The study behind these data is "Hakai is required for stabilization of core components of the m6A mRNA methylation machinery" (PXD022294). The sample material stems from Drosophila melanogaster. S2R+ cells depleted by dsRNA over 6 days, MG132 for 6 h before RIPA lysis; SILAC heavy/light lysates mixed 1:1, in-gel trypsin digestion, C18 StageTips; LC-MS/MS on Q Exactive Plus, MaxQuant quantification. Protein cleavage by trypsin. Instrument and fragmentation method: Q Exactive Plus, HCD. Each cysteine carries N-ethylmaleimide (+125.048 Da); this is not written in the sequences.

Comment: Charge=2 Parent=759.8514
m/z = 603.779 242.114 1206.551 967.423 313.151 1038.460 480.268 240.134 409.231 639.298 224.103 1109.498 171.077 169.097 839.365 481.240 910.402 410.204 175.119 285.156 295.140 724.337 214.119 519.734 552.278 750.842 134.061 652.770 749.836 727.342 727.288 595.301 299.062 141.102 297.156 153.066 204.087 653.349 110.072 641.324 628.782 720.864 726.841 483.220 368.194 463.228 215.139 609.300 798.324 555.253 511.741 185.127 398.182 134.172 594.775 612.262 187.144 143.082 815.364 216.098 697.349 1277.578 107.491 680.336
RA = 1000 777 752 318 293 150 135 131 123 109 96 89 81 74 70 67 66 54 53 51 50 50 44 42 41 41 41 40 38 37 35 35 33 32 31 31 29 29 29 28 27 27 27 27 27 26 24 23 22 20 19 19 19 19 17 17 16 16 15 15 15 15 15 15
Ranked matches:
* [Acetyl]-AGAAPAAGADEDAPHR, 80%
* something else, 20%
Identified fragments: 175.12 [y1 +R] | 409.23 [y3 +PH] | 480.27 [y4 +A] | 595.30 [y5 +D] | 724.34 [y6 +E] | 839.37 [y7 +D] | 910.40 [y8 +A] | 967.42 [y9 +G] | 1038.46 [y10 +A] | 519.73 [y10++] | 1109.50 [y11 +A] | 555.25 [y11++] | 1206.55 [y12 +P] | 603.78 [y12++] | 1277.58 [y13 +A] | 639.30 [y13++] | 171.08 [b2 +[Acetyl]-AG] | 242.11 [b3 +A] | 313.15 [b4 +A] | 410.20 [b5 +P] | 481.24 [b6 +A] | 552.28 [b7 +A] | 609.30 [b8 +G] | 680.34 [b9 +A] | 594.78 [y12-H2O++] | 153.07 [b2-H2O] | 224.10 [b3-H2O] | 295.14 [b4-H2O] | 463.23 [b6-H2O] | 143.08 [a2] | 214.12 [a3] | 285.16 [a4] | 750.84 [precursor-H2O++] | 141.10 [int. AP-CO] | 169.10 [int. AP] | 240.13 [int. AAP] | 297.16 [int. GAAP] | 368.19 [int. PAAGA] | 483.22 [int. PAAGAD] | 110.07 [Imm-H]